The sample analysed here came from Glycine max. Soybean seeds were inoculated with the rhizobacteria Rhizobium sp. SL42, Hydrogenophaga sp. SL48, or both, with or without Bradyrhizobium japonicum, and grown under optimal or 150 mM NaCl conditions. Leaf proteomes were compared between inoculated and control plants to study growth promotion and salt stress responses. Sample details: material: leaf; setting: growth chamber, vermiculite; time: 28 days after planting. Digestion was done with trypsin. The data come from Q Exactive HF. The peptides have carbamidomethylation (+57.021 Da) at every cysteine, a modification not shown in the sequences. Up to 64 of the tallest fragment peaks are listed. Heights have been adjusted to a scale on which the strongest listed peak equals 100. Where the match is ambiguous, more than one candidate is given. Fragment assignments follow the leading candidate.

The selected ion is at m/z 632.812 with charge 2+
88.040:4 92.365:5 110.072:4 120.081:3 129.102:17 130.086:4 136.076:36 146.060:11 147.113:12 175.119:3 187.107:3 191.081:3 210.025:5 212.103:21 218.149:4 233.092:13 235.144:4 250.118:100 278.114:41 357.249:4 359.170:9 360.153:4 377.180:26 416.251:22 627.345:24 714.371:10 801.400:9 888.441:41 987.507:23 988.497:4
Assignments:
a2	250.118
y9	888.441
b2	278.114
imm. Y	136.076
b3	377.180
y6	627.345
y10	987.507
y4	416.251
int PN	212.103
y1-H2O	129.102
y1	147.113
y7	714.371
y8	801.400
b3-H2O	359.170
y2	218.149
y1-NH3	130.086
b3-NH3	360.153
int VS	187.107
Ranking:
#1 NYVSSSPNPTAK | 0.99
Formula: C54H85N15O20 | Monoisotopic mass: 1263.6095 Da | Explained intensity: 86% | Bond coverage: 8 of 11 | Measured neutral mass: 1263.609 Da